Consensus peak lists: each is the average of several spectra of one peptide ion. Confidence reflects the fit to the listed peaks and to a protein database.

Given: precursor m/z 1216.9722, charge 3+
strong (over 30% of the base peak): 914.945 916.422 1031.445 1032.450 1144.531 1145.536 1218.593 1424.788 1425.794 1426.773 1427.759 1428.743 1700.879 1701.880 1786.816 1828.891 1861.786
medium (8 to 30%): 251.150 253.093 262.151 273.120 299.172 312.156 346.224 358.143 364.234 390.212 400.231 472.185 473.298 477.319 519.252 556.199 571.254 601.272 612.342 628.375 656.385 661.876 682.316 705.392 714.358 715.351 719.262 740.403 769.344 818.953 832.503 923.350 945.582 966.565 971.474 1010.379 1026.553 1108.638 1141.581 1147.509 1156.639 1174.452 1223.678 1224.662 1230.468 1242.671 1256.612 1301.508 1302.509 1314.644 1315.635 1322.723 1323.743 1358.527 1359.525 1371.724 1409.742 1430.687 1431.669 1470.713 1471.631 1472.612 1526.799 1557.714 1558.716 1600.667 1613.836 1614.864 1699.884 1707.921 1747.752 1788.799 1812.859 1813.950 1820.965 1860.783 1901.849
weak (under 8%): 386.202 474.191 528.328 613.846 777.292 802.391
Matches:
* HLLIQNLLYDVSQVAIPFDNVDDEQIQKPQR (confident, 99%)
Modifications: none | Chemical formula: C163H258N44O51 | Calculated mass: 3647.8948 Da | Source protein: Magnesium-transporting ATPase, P-type 1 (mgtA, P0ABB8) | Residues: 729-759 | Taxon: Escherichia coli
Peak assignments: 400.231 = y3, 528.328 = y4, 656.385 = y5, 1026.553 = y8, 1141.581 = y9, 1256.612 = y10, 1828.891 = y15, 914.945 = y15++, 971.474 = y16++, 1699.884 = y29++, 251.150 = b2, 364.234 = b3, 477.319 = b4, 832.503 = b7, 945.582 = b8, 473.298 = b8++, 1108.638 = b9, 1223.678 = b10, 612.342 = b10++, 1322.723 = b11, 661.876 = b11++, 705.392 = b12++, 818.953 = b14++, 1707.921 = b15, 346.224 = b3-H2O, 299.172 = internal-QVA, 386.202 = internal-SQVA, 474.191 = internal-PFDN, 1224.662 = b10 M+1, 1323.743 = b11 M+1

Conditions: The material is from Escherichia coli. The experiment used HCD for fragmentation.